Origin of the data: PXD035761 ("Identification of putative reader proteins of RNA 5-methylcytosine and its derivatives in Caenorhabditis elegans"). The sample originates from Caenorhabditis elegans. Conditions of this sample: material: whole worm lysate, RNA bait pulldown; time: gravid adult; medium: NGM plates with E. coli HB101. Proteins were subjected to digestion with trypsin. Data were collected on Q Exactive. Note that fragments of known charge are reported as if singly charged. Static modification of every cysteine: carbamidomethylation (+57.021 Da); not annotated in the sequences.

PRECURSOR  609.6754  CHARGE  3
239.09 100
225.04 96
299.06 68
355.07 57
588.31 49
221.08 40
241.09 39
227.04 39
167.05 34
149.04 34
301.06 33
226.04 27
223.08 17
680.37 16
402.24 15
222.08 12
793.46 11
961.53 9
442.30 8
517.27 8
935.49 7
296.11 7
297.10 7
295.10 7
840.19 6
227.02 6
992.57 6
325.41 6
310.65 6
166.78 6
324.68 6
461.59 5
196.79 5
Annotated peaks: {"402.24": "y(3)", "517.27": "y(4)", "588.31": "y(5)", "935.49": "y(8)", "680.37": "b(6)", "793.46": "b(7)", "961.53": "b(9)-H2O"}
ID: TPIRPDLVSFIADQVR (high, 90%)
Chemical formula: C82H135N23O24
Mass error: -0.4 ppm
Bonds covered: 6 of 15
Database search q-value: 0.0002
From protein: Large ribosomal subunit protein uL4 (rpl-4, O02056)
Location: 29-44
Protein's organism: Caenorhabditis elegans
Observed mass: 1826.004 Da